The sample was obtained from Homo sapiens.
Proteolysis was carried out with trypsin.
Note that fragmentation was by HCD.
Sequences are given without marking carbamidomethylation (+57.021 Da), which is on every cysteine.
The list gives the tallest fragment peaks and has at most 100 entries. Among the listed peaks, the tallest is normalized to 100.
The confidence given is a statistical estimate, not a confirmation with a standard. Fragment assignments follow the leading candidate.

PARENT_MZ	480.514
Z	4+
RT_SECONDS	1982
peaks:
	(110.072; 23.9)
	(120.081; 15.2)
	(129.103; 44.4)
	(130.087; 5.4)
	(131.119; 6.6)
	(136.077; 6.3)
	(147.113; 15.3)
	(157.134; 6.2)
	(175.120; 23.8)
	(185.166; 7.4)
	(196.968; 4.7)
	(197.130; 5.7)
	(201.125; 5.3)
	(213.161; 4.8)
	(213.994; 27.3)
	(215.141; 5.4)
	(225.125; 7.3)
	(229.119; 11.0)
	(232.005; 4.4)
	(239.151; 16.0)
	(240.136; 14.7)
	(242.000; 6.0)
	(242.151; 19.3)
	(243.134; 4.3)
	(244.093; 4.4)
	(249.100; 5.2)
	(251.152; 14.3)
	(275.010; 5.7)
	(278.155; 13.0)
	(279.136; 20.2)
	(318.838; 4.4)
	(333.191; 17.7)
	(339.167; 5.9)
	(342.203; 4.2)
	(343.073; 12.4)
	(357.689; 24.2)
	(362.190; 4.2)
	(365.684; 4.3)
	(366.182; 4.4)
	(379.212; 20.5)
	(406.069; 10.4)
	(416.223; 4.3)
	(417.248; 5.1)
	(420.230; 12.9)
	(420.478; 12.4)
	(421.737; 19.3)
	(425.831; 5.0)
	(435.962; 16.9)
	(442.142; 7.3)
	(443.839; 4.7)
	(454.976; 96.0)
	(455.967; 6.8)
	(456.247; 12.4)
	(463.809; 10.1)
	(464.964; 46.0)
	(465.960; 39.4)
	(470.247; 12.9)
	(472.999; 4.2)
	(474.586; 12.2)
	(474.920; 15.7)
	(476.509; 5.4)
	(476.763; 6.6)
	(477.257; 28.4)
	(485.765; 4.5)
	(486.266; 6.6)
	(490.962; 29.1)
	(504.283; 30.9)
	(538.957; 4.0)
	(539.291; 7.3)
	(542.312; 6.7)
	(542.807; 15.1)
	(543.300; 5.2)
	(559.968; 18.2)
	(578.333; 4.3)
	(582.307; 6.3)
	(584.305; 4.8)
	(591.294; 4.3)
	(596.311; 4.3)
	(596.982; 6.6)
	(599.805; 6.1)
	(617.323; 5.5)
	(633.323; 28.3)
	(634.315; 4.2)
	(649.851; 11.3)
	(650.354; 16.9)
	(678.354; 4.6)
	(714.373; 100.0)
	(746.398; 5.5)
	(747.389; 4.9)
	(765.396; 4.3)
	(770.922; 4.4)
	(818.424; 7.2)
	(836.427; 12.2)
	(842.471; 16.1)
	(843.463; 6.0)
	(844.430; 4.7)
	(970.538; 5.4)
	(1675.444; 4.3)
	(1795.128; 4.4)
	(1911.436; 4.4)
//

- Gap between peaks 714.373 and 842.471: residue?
  The gap comes to 128.098. The residue that fits is lysine (K), residue mass 128.095.

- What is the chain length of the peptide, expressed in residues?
  It has 17 residues.

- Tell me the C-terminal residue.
  R (arginine).

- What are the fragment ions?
  714.373 y(6)+, 477.257 y(8)-NH3++, 357.689 y(6)++, 110.072 H immonium, 175.120 y(1)+, 379.212 b(3)+, 242.151 b(2)+, 421.737 y(7)++, 559.968 y(15)+++, 333.191 y(3)+, 650.354 y(12)++ M+1, 842.471 y(7)+, 120.081 F immonium, 420.230 y(15)++++, 470.247 y(4)+, 420.478 y(15)++++ M+1, 836.427 b(8)+, 649.851 y(12)++, 539.291 b(10)++, 225.125 b(2)-NH3+, 818.424 b(8)-H2O+, 542.312 y(9)++, 476.763 y(8)-H2O++, 582.307 b(16)+++, 617.323 y(5)+, 970.538 y(8)+, 747.389 b(7)-H2O+, 678.354 b(6)+, 485.765 y(8)++, 770.922 y(14)++, 765.396 b(7)+, 362.190 b(3)-NH3+

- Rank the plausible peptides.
  LQHLQ[Deamidated]GSALQKPFHASR
Chance of being right: 99%
Not ruled out: nothing close